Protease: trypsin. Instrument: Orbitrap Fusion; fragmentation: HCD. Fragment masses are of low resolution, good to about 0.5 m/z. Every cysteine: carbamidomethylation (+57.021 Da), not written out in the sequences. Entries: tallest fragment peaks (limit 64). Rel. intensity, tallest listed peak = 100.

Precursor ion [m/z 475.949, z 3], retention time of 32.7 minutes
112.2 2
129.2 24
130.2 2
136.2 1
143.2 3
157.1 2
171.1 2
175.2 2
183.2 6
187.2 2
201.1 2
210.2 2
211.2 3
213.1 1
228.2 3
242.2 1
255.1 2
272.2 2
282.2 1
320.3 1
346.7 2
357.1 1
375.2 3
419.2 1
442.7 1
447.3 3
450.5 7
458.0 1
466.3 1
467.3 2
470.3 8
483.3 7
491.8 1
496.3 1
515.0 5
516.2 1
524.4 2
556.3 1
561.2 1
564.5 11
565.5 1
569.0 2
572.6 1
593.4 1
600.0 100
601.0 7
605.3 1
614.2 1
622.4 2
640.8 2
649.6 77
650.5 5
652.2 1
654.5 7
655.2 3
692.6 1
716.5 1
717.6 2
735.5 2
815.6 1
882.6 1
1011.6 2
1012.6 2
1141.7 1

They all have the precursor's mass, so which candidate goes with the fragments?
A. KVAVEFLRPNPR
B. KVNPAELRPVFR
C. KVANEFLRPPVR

A, that is, KVAVEFLRPNPR. b and y ion matches: 12 for A, 7 for B and 6 for C.

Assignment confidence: high
Assignments:
- 600.0: y10^2+
- 649.6: y11^2+
- 564.5: y9^2+
- 483.3: y4
- 450.5: y7^2+
- 515.0: y8^2+
- 228.2: b2
- 211.2: b2-NH3
- 735.5: y6-NH3
- 1011.6: y8-NH3
- 272.2: y2
- 255.1: y2-NH3
- 175.2: y1
- 622.4: y5-NH3
- 1012.6: y8-NH3 isotope